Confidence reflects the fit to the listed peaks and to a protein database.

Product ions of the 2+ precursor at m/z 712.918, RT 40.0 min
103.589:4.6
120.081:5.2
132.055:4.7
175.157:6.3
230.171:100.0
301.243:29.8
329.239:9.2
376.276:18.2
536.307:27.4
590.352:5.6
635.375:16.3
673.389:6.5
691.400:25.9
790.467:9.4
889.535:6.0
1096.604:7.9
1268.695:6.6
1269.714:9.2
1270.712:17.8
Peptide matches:
* [TMT6plex]-VGGFTVVC[Carbamidomethyl]K[TMT6plex], very strong, 99%
Bonds covered: 6 of 8
Taxon: Danio rerio
Measured neutral mass: 1423.821 Da
Marked peaks: 120.081 -> imm. F, 230.171 -> whole tag, 301.243 -> a(1), 329.239 -> b(1), 376.276 -> y(1), 536.307 -> y(2), 590.352 -> b(4), 635.375 -> y(3), 673.389 -> b(5)-H2O, 691.400 -> b(5), 790.467 -> b(6), 889.535 -> b(7), 1096.604 -> y(8)

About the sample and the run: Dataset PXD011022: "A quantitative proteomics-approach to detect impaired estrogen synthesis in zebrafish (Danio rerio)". Organism: Danio rerio. Conditions of this sample: material: liver; time: 21 days exposure. For digestion, trypsin was used. Instrument of acquisition: Q Exactive.